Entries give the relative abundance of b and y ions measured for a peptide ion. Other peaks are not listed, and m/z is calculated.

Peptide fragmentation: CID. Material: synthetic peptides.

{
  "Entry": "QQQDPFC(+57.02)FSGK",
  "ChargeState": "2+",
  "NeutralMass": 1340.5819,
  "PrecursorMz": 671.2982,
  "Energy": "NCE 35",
  "mass_to_charge": [204.13,257.12,291.17,373.17,385.18,421.70,438.23,479.21,500.21,543.24,597.26,598.27,607.27,744.33,745.33,842.39,904.36,957.41,1051.43,1085.47,1138.46,1195.48,1213.53],
  "I": [2.5,3.3,10.5,0.1,2.0,2.8,23.1,0.9,5.2,11.9,0.6,21.6,2.1,4.1,5.1,100.0,1.7,31.2,1.8,12.1,1.1,1.9,0.4],
  "label": ["y2","b2","y3","y6++","b3","y7++","y4","y8++","b4","y9++","b5","y5","y10++","b6","y6","y7","b7","y8","b8","y9","b9","b10","y10"]
}

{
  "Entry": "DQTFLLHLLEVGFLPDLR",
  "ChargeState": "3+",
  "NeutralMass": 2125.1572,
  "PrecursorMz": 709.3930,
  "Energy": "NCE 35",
  "mass_to_charge": [244.09,288.20,345.14,403.23,409.23,428.22,458.77,492.21,500.28,523.29,541.31,605.83,613.37,636.37,655.36,683.87,718.38,757.41,760.44,761.44,813.95,817.46,817.99,855.44,862.47,891.52,916.53,919.99,968.52,976.53,1045.57,1081.60,1158.65,1210.65,1271.74,1309.72,1366.74,1513.80,1626.89],
  "I": [2.2,12.0,1.0,2.5,0.9,0.2,4.3,1.0,66.5,2.1,3.6,20.0,20.2,1.9,47.1,61.4,0.8,50.8,37.6,14.7,100.0,40.6,17.0,0.4,2.0,1.7,6.4,1.6,1.2,2.2,4.3,3.4,1.4,4.8,1.6,1.5,0.8,1.0,0.3],
  "label": ["b2","y2","b3","y3","y7++","b7++","y8++","b4","y4","y9++","b9++","b10++","y5","y11++","b11++","b12++","b6","b13++","y6","y13++","b14++","y7","y14++","b7","b15++","y15++","y8","b16++","b8","b17++","y9","b9","y10","b10","y11","b11","b12","b13","b14"]
}

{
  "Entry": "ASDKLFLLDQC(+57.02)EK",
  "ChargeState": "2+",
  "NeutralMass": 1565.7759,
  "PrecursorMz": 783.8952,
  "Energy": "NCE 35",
  "mass_to_charge": [274.10,276.16,331.68,388.22,402.20,436.19,453.22,502.28,515.28,564.24,566.31,583.30,646.32,647.35,662.35,679.27,704.86,748.38,775.43,792.36,888.52,905.44,1003.55,1052.51,1131.60,1165.59,1291.64,1293.69,1408.71,1420.68,1495.75],
  "I": [0.8,1.0,0.9,0.2,9.0,9.8,0.5,1.3,34.3,35.5,0.8,1.3,2.1,23.4,29.9,52.8,8.1,5.6,49.5,33.3,35.7,57.4,37.7,100.0,6.1,41.2,2.1,1.1,0.5,7.2,0.1],
  "label": ["b3","y2","b6++","b7++","b4","y3","y7++","b9++","b5","y4","b10++","y9++","b11++","y10++","b6","y5","y11++","y12++","b7","y6","b8","y7","b9","y8","b10","y9","b11","y10","y11","b12","y12"]
}

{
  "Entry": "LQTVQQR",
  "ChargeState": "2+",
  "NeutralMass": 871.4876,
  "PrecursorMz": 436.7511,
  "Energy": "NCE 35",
  "mass_to_charge": [175.12,242.15,303.18,316.18,343.20,380.21,431.24,442.27,530.30,570.32,631.35,698.38,759.41],
  "I": [2.6,38.9,4.4,0.4,6.6,6.0,8.4,0.3,13.0,2.0,100.0,1.2,0.9],
  "label": ["y1","b2","y2","y5++","b3","y6++","y3","b4","y4","b5","y5","b6","y6"]
}

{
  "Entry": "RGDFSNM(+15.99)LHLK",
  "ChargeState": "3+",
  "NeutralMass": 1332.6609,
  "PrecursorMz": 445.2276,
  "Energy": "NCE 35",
  "mass_to_charge": [147.11,165.08,199.13,214.13,255.67,260.20,282.13,329.16,329.19,339.15,386.21,397.26,412.67,429.73,469.21,476.23,503.26,510.34,537.74,560.78,563.26,589.29,594.28,657.38,677.30,771.42,824.34,858.45,937.42,1005.52,1074.48],
  "I": [15.8,0.3,3.3,1.1,5.3,39.5,6.9,82.9,82.9,3.2,33.4,41.8,82.8,23.6,2.2,65.8,38.7,64.4,100.0,0.8,92.9,1.3,79.3,30.1,41.4,19.0,11.9,2.1,9.8,0.1,0.5],
  "label": ["y1","b3++","y3++","b2","y4++","y2","b5++","b3","y5++","b6++","y6++","y3","b7++","y7++","b8++","b4","y8++","y4","b9++","y9++","b5","y10++","b10++","y5","b6","y6","b7","y7","b8","y8","b9"]
}

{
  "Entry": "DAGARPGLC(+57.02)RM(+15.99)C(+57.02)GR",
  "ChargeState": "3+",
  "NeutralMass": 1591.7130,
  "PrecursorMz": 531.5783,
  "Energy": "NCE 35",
  "mass_to_charge": [175.12,187.07,232.14,236.12,244.09,270.11,313.16,315.13,348.16,369.70,392.17,449.71,484.71,513.23,539.21,561.75,568.28,601.28,625.31,639.80,675.32,681.30,695.31,703.83,709.81,738.39,739.35,898.42,968.42,1054.52],
  "I": [5.1,15.2,4.3,0.6,7.1,1.4,0.5,3.8,5.9,3.4,8.0,3.7,11.7,11.6,4.6,59.6,2.9,5.6,4.6,2.7,6.0,9.1,100.0,10.4,14.1,4.8,5.4,3.6,0.2,0.9],
  "label": ["y1","b2","y2","b5++","b3","y4++","b7++","b4","y5++","b8++","y3","b9++","y7++","y8++","y4","y9++","b6","b11++","b7","y10++","y11++","b12++","y5","y12++","b13++","b8","y13++","b9","y7","b10"]
}

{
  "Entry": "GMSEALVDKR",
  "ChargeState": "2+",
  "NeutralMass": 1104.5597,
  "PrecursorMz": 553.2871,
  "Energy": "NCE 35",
  "mass_to_charge": [175.12,189.07,276.10,303.21,315.70,351.22,405.14,415.74,418.24,459.26,466.23,476.18,517.31,524.78,589.27,630.39,688.33,701.43,803.36,830.47,917.51,931.46,1048.55],
  "I": [10.1,5.6,7.2,52.8,1.7,13.6,5.3,9.2,33.0,100.0,1.8,8.4,60.3,19.5,13.0,53.8,12.7,54.4,32.0,17.4,34.6,4.0,0.1],
  "label": ["y1","b2","b3","y2","y5++","y6++","b4","y7++","y3","y8++","b9++","b5","y4","y9++","b6","y5","b7","y6","b8","y7","y8","b9","y9"]
}

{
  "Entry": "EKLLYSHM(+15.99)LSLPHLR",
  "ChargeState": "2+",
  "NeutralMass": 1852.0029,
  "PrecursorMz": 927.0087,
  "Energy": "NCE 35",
  "mass_to_charge": [288.20,371.23,418.26,425.26,436.24,484.31,509.75,522.31,560.31,566.30,603.82,609.81,635.40,647.38,666.36,685.36,722.43,734.41,741.90,783.41,798.44,835.51,839.95,862.49,871.47,982.55,1018.50,1119.61,1131.59,1206.64,1218.62,1331.70,1369.70,1428.76,1482.79,1565.81,1595.87,1678.90,1723.97],
  "I": [1.7,5.3,0.8,2.8,0.2,6.1,0.8,100.0,1.7,1.0,2.1,1.1,22.9,6.3,1.9,6.1,26.3,6.6,9.8,0.6,33.6,25.3,3.9,35.8,15.9,15.0,5.9,19.1,7.2,41.4,9.8,39.9,23.0,1.7,5.8,2.8,0.9,8.0,0.4],
  "label": ["y2","b3","y7++","y3","b7++","b4","b8++","y4","y9++","b9++","y10++","b10++","y5","b5","b11++","y11++","y6","b6","y12++","b13++","y13++","y7","b14++","y14++","b7","y8","b8","y9","b9","y10","b10","b11","y11","b12","y12","b13","y13","b14","y14"]
}

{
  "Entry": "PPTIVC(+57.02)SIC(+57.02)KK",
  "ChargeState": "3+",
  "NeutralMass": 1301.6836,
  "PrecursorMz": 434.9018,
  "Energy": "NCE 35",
  "mass_to_charge": [147.11,195.11,218.12,274.66,275.21,296.16,318.18,398.20,409.24,447.73,504.27,508.31,548.32,554.80,578.80,603.32,635.35,668.34,755.38,795.39,868.46,894.45,1007.54,1028.49,1108.59],
  "I": [2.8,1.6,0.8,2.1,1.8,0.8,3.5,6.7,13.5,4.0,7.2,17.7,8.3,13.8,4.2,100.0,14.6,3.1,5.2,7.0,1.0,3.2,1.2,0.6,0.1],
  "label": ["y1","b2","y3++","y4++","y2","b3","y5++","y6++","b4","y7++","y8++","b5","y4","y9++","b10++","y10++","y5","b6","b7","y6","b8","y7","y8","b9","y9"]
}

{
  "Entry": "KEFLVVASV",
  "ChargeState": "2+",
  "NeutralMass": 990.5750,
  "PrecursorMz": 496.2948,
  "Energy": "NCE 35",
  "mass_to_charge": [205.12,258.14,276.16,375.22,394.24,405.21,437.76,474.29,518.30,587.38,617.37,716.43,734.44,787.47,863.49,874.50],
  "I": [25.1,7.3,22.6,65.7,8.0,1.9,35.1,11.9,12.1,1.7,100.0,51.6,1.4,37.4,0.3,24.0],
  "label": ["y2","b2","y3","y4","b7++","b3","b8++","y5","b4","y6","b5","b6","y7","b7","y8","b8"]
}

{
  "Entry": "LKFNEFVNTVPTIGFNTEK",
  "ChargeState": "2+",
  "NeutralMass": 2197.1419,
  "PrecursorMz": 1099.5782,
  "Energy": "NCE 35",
  "mass_to_charge": [377.20,389.25,491.25,503.30,547.29,553.30,596.82,603.82,632.34,638.31,645.35,695.34,710.38,752.41,779.41,783.91,808.42,848.43,854.46,878.48,905.45,909.47,911.48,978.99,992.52,1006.52,1026.53,1043.04,1105.59,1192.64,1206.64,1289.69,1320.68,1390.74,1419.75,1503.82,1560.84,1566.82,1695.86,1707.91,1809.90,1821.95,1923.00,1956.97],
  "I": [0.9,0.7,2.5,0.9,0.7,0.1,0.3,0.6,2.5,1.8,0.3,17.8,0.4,0.5,3.8,0.2,4.6,0.3,0.2,12.7,0.2,2.3,0.7,0.9,4.8,100.0,0.7,1.5,3.8,38.3,8.5,0.9,21.1,1.5,9.0,8.0,0.7,6.7,1.6,1.2,1.7,0.7,0.2,1.2],
  "label": ["y3","b3","y4","b4","b9++","y10++","b10++","y11++","b5","y5","b11++","y6","y13++","b13++","b6","y14++","y7","y15++","b15++","b7","y16++","y8","b16++","y17++","b8","y9","b18++","y18++","y10","b10","y11","b11","y12","b12","y13","b13","b14","y14","y15","b15","y16","b16","b17","y17"]
}

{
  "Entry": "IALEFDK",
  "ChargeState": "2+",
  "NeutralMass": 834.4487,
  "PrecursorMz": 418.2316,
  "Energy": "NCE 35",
  "mass_to_charge": [147.11,185.13,262.14,298.21,326.17,361.69,409.21,427.26,538.25,574.32,651.33,689.35,722.37],
  "I": [0.7,28.0,0.7,3.0,3.0,0.2,5.6,1.2,12.7,0.4,100.0,1.5,23.0],
  "label": ["y1","b2","y2","b3","y5++","y6++","y3","b4","y4","b5","y5","b6","y6"]
}